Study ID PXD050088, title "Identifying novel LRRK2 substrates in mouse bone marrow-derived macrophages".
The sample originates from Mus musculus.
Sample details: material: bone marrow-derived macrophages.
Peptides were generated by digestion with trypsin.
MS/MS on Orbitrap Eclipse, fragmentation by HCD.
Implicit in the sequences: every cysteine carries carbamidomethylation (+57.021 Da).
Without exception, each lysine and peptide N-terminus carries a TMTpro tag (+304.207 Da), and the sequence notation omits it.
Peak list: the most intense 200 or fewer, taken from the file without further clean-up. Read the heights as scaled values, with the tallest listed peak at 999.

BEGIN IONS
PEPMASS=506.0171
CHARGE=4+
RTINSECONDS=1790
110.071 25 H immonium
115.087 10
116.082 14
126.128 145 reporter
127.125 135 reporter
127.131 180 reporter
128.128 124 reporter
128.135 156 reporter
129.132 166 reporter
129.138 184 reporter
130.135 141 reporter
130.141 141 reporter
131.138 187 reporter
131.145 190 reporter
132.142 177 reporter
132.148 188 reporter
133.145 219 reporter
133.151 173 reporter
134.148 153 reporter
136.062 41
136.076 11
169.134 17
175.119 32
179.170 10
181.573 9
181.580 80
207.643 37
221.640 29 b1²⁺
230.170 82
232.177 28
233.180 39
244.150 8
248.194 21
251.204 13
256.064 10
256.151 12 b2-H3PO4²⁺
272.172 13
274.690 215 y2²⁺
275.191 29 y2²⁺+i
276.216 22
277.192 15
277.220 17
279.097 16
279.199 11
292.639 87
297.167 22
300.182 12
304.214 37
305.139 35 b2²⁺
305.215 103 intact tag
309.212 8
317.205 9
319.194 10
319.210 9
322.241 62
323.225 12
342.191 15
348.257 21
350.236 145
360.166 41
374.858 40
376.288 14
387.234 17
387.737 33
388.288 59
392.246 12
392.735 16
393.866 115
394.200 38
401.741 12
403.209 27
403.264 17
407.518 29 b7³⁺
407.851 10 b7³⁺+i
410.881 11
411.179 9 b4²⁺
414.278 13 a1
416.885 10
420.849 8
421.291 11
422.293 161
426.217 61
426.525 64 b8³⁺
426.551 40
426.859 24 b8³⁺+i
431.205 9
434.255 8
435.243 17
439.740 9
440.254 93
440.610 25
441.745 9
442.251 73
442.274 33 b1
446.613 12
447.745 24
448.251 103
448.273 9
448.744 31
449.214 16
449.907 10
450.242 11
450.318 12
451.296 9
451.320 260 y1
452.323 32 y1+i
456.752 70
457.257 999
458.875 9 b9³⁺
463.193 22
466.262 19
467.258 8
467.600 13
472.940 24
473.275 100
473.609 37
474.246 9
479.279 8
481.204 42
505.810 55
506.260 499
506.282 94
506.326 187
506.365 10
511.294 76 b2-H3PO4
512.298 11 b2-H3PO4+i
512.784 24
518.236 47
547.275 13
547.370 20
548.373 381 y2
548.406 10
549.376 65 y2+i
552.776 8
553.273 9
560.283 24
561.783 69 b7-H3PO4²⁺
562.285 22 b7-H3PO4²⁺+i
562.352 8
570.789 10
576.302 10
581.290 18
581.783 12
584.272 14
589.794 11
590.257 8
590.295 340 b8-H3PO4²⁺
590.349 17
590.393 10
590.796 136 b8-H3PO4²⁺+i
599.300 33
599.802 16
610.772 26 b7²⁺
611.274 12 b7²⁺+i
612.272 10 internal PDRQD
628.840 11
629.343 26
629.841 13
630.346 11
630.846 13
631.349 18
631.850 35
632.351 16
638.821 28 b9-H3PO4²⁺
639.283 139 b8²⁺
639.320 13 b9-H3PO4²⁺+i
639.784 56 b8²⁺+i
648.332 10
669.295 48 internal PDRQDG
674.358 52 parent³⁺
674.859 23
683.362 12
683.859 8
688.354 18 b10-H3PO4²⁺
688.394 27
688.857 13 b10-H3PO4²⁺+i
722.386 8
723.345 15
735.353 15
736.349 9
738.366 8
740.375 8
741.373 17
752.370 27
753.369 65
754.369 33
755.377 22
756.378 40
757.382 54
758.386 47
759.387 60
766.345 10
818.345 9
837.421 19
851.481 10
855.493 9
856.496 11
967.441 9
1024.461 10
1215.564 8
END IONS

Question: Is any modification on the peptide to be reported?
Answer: Yes, it has phosphorylation on S2.

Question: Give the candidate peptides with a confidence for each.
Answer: HS[Phospho]PDRQDGPVPK
ID confidence: near certain, 99%

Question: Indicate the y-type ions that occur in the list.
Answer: y1 and y2.

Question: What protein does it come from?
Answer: G-patch domain and KOW motifs-containing protein (Gpkow, Q56A08), residues 347 to 358.